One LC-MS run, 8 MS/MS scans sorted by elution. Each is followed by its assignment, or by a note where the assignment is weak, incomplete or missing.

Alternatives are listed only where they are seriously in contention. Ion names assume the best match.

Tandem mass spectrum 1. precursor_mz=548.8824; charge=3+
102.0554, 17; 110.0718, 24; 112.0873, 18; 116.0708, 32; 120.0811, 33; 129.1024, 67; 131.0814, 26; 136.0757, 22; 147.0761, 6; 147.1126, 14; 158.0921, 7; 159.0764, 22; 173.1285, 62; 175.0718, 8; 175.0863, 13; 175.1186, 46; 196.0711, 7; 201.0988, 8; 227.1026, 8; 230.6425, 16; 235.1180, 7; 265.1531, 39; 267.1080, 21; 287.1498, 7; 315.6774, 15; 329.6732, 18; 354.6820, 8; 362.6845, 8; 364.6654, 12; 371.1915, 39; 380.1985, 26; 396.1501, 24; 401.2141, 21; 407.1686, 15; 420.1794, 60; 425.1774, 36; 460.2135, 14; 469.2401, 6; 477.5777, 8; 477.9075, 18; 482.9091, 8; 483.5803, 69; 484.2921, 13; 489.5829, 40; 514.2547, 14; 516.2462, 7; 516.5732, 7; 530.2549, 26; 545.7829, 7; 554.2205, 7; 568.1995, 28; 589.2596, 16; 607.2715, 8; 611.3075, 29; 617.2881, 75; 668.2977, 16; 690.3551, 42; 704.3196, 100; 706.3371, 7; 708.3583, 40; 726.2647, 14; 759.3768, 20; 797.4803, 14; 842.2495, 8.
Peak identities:
- 116.07: y1 +P
- 401.21: y3 +RE
- 530.25: y4 +E
- 617.29: y5 +S
- 704.32: y6 +S
- 159.08: b2 +SA
- 842.25: b9
- 227.10: y2-H2O
- 131.08: a2
- 460.21: internal SSER
- 102.06: immonium E
- 112.09: immonium R-NH3
Sequence: SASS[Phospho]GAEGDVSSEREP, 45% or SAS[Phospho]SGAEGDVSSEREP, 45%
Neutral mass: 1643.625 Da

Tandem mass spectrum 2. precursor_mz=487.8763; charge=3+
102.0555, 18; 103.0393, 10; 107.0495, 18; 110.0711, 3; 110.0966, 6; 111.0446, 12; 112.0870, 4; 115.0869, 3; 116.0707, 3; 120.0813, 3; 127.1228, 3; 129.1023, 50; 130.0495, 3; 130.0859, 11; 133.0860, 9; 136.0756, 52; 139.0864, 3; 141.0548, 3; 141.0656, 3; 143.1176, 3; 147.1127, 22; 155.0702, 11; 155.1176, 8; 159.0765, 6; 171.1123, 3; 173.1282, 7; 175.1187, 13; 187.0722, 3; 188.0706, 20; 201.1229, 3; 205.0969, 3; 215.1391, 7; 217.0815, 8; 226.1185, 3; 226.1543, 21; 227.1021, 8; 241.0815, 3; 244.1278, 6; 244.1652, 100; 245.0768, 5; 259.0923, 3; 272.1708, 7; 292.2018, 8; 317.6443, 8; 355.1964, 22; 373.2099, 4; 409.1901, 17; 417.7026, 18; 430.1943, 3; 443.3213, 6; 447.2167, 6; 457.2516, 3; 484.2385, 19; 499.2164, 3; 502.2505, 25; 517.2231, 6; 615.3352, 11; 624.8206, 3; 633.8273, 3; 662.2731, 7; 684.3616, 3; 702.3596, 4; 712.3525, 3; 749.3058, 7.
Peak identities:
- 147.11: y1 +K
- 244.17: y2 +P
- 373.21: y3 +E
- 502.25: y4 +E
- 615.34: y5 +L
- 244.13: b2 +KD
- 430.19: b4 +EG
- 517.22: b5 +S
- 129.10: y1-H2O
- 130.09: y1-NH3
- 226.15: y2-H2O
- 355.20: y3-H2O
- 484.24: y4-H2O
- 684.36: y6-H3PO4
- 226.12: b2-H2O
- 227.10: b2-NH3
- 499.22: b5-H2O
- 662.27: b6-H2O
- 749.31: b7-H3PO4
- 159.08: internal EG-CO
- 187.07: internal EG
- 217.08: internal DE-CO
- 241.08: internal EE-H2O
- 245.08: internal DE
- 259.09: internal EE
- 102.06: immonium E
- 136.08: immonium Y
Sequence: KDEGSYS[Phospho]LEEPK, 60% or KDEGS[Phospho]YSLEEPK, 35%
Neutral mass: 1460.607 Da

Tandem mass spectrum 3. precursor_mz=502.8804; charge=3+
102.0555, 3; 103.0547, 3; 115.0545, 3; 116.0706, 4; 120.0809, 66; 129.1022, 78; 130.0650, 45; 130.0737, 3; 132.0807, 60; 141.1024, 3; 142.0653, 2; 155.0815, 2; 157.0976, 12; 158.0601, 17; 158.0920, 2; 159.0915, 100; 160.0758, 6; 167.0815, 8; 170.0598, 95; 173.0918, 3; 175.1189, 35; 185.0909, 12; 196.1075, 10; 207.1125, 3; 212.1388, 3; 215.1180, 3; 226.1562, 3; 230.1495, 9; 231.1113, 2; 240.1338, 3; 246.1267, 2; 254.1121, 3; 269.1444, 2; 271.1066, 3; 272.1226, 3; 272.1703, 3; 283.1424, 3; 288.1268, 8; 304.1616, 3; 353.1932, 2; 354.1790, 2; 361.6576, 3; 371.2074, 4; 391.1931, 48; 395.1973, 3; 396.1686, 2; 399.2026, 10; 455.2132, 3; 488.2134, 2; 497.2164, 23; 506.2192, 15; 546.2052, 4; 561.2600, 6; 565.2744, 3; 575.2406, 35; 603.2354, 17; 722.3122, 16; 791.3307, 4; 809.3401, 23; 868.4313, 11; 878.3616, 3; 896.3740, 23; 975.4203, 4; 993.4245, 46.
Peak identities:
- 175.12: y1 +R
- 304.16: y2 +E
- 391.19: y3 +S
- 506.22: y4 +D
- 546.21: y9 2+
- 158.09: y1-NH3
- 488.21: y4-H2O
- 575.24: y5-H3PO4
- 288.13: y5-H3PO4 2+
- 722.31: y6-H3PO4
- 361.66: y6-H3PO4 2+
- 809.34: y7-H3PO4
- 896.37: y8-H3PO4
- 993.42: y9-H3PO4
- 497.22: y9-H3PO4 2+
- 561.26: y10-H3PO4 2+
- 399.20: b3-NH3
- 157.10: internal PS-CO
- 167.08: internal PS-H2O
- 185.09: internal PS
- 212.14: internal TK-H2O
- 226.16: internal KP
- 230.15: internal TK
- 254.11: internal PSS-H2O
- 272.12: internal PSS
- 102.06: immonium E
- 120.08: immonium F
- 159.09: immonium W
Sequence: WTKPSSFS[Phospho]DSER, 99%
Formula: C62H92N17O25P
Theoretical neutral mass: 1505.6188 Da
Intensity explained: 56%
Neutral mass: 1505.619 Da

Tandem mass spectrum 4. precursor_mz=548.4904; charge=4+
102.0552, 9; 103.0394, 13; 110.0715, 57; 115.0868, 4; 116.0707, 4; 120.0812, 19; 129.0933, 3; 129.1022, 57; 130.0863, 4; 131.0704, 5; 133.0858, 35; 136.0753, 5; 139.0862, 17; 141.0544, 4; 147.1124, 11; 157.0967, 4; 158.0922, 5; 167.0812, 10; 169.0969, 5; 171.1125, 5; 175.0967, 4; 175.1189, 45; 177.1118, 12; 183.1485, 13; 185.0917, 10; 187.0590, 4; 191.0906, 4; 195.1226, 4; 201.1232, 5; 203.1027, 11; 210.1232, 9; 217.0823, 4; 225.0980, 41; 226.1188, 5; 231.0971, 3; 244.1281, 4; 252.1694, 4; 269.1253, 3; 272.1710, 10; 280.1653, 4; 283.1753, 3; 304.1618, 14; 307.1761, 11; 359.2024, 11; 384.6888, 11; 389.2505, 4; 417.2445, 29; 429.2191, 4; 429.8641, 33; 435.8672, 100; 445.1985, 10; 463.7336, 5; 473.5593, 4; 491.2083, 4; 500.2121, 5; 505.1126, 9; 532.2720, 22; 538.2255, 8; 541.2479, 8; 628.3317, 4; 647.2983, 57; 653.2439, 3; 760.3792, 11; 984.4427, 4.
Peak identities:
- 175.12: y1 +R
- 304.16: y2 +E
- 417.24: y3 +I
- 532.27: y4 +D
- 647.30: y5 +D
- 760.38: y6 +I
- 429.22: y7 2+ +P
- 225.10: b2 +HS
- 538.23: b5 +PSE
- 500.21: b9 2+
- 158.09: y1-NH3
- 463.73: y8-H3PO4 2+
- 491.21: b9-H2O 2+
- 102.06: immonium E
- 110.07: immonium H
Sequence: HSPSEDKMSPAS[Phospho]PIDDIER, 65% or HSPSEDKMS[Phospho]PASPIDDIER, 35%
Neutral mass: 2189.932 Da

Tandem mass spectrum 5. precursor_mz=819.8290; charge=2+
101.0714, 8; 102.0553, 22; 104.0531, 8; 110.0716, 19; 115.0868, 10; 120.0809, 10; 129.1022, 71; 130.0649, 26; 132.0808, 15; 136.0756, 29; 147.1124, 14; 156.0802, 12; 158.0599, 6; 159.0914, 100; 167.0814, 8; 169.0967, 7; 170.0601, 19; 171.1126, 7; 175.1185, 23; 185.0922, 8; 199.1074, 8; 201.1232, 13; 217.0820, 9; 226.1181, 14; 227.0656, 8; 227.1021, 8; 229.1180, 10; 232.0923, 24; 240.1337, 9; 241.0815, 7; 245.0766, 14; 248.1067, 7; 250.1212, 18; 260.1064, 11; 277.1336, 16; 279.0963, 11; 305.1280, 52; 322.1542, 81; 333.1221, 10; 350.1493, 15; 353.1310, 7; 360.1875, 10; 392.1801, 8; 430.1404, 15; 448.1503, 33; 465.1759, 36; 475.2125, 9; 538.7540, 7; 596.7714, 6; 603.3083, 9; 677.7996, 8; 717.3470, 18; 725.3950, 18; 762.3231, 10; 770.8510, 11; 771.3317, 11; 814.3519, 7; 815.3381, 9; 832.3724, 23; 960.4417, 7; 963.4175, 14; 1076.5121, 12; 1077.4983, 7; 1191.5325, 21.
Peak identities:
- 815.34: y7
- 350.15: b2 +WY
- 465.18: b3 +D
- 232.09: y3-H3PO4
- 360.19: y4-H3PO4
- 475.21: y5-H3PO4
- 603.31: y6-H3PO4
- 717.35: y7-H3PO4
- 832.37: y8-H3PO4
- 963.42: y9-H3PO4
- 1076.51: y10-H3PO4
- 538.75: y10-H3PO4 2+
- 1191.53: y11-H3PO4
- 677.80: y12-H3PO4 2+
- 322.15: a2
- 770.85: precursor-H3PO4 2+
- 201.12: internal DL-CO
- 229.12: internal DL
- 279.10: internal YD
- 392.18: internal YDL
- 104.05: immonium M
- 136.08: immonium Y
- 159.09: immonium W
Sequence: WYDLMDNKDKGSS[Phospho], 55% or WYDLMDNKDKGS[Phospho]S, 40%
Neutral mass: 1637.643 Da

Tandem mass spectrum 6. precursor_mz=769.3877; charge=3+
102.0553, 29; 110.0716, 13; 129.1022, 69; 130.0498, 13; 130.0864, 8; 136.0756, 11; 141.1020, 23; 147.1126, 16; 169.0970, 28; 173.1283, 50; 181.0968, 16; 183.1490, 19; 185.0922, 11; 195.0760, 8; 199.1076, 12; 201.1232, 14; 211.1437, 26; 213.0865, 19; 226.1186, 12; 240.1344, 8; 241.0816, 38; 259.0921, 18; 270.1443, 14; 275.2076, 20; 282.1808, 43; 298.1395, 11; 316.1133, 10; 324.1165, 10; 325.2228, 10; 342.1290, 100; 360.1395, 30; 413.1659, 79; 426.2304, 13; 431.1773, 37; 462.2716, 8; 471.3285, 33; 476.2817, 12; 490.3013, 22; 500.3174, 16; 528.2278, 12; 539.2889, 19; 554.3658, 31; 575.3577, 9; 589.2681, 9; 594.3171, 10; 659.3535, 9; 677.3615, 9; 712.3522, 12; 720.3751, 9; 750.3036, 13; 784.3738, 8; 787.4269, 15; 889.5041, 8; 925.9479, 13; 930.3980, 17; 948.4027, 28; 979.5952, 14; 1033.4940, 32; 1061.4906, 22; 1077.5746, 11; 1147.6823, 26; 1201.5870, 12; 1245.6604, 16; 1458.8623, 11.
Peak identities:
- 147.11: y1 +K
- 275.21: y2 +K
- 471.33: y4 +PV
- 1077.57: y9
- 539.29: y9 2+
- 1245.66: y11 +PA
- 750.30: b7
- 948.40: b9 +PT
- 1061.49: b10 +I
- 129.10: y1-H2O
- 130.09: y1-NH3
- 554.37: y5-H3PO4
- 979.60: y9-H3PO4
- 490.30: y9-H3PO4 2+
- 1147.68: y11-H3PO4
- 1458.86: y14-H3PO4
- 930.40: b9-H2O
- 1033.49: a10
- 240.13: internal APA
- 270.14: internal TAP
- 282.18: internal APL
- 298.14: internal PAE
- 325.22: internal PVK
- 102.06: immonium E
Sequence: S[Phospho]ETAPLAPTIPAPAEKT[Phospho]PVKK, 75% or SET[Phospho]APLAPTIPAPAEKT[Phospho]PVKK, 10%
Neutral mass: 2305.141 Da

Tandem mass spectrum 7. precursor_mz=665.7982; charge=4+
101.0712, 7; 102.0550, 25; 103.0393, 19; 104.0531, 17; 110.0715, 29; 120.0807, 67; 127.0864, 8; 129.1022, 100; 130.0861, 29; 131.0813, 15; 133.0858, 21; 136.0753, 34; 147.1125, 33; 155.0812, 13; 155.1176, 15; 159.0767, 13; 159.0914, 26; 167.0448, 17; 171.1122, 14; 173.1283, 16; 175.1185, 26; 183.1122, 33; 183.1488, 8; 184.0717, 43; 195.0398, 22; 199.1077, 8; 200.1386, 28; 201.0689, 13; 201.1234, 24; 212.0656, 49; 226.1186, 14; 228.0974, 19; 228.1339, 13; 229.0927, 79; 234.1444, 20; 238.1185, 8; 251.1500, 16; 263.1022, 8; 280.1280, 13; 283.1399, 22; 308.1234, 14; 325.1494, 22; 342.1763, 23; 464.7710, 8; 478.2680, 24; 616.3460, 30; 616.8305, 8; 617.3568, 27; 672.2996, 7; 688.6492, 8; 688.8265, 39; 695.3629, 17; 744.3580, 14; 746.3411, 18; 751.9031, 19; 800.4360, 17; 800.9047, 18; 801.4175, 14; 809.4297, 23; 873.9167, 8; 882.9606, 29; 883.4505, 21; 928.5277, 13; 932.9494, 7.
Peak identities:
- 147.11: y1 +K
- 234.14: y2 +S
- 478.27: y4 +PF
- 744.36: y12 2+
- 800.90: y13 2+ +L
- 229.09: b2 +NN
- 342.18: b3 +L
- 129.10: y1-H2O
- 130.09: y1-NH3
- 800.44: y7-H3PO4
- 928.53: y8-H3PO4
- 464.77: y8-H3PO4 2+
- 695.36: y12-H3PO4 2+
- 751.90: y13-H3PO4 2+
- 809.43: y14-H3PO4 2+
- 882.96: y15-H3PO4 2+
- 212.07: b2-NH3
- 325.15: b3-NH3
- 104.05: immonium M
- 120.08: immonium F
Sequence: NNLSAS[Phospho]MFDLSMKDKPRS[Phospho]PFSK, 65% or NNLS[Phospho]ASMFDLSMKDKPRS[Phospho]PFSK, 30%
Neutral mass: 2659.164 Da

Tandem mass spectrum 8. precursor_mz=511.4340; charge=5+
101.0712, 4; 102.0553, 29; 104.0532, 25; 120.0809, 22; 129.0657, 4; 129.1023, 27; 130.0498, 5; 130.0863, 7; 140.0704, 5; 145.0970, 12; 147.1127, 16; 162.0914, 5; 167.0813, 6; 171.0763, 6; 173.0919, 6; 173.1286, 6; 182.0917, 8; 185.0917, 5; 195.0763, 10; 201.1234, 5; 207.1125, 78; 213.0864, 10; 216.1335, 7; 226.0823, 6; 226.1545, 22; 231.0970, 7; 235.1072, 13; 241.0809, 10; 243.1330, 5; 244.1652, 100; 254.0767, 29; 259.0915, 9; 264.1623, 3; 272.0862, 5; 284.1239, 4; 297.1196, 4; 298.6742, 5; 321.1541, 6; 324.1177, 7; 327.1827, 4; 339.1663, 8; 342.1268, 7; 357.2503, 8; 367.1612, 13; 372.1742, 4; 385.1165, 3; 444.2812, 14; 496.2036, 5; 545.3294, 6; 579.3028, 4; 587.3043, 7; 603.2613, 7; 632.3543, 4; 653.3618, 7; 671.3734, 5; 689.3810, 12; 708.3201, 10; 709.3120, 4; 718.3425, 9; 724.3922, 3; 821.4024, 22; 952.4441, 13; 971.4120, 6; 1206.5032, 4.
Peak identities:
- 147.11: y1 +K
- 244.17: y2 +P
- 357.25: y3 +I
- 444.28: y4 +S
- 545.33: y5 +T
- 632.35: y6 +S
- 689.38: y7 +G
- 235.11: b2 +SF
- 708.32: b6
- 821.40: b7 +L
- 952.44: b8 +M
- 129.10: y1-H2O
- 130.09: y1-NH3
- 226.15: y2-H2O
- 264.16: y5-H2O 2+
- 671.37: y7-H2O
- 207.11: a2
- 101.07: internal AG-CO
- 129.07: internal AG
- 173.13: internal SI-CO
- 201.12: internal SI
- 216.13: internal SK
- 231.10: internal EE-CO
- 241.08: internal EE-H2O
- 243.13: internal EL
- 259.09: internal EE
- 372.17: internal EEL
- 102.06: immonium E
- 104.05: immonium M
- 120.08: immonium F
Sequence: SFSKEELMSSDLEET[Phospho]AGSTSIPK, 40% or SFSKEELMSS[Phospho]DLEETAGSTSIPK, 35% or SFSKEELMS[Phospho]SDLEETAGSTSIPK, 25%
Neutral mass: 2552.134 Da

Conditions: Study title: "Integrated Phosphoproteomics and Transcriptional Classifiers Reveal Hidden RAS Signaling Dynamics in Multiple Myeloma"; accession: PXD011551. The sample material stems from Homo sapiens. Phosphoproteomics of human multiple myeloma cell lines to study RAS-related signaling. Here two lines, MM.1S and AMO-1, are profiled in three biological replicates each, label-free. Experimental condition: health: multiple myeloma; strain: AMO-1; extract: phosphopeptide enrichment (Fe3+-IMAC). Protein digestion was performed with trypsin. Mass spectrometer Q Exactive Plus, fragmentation HCD.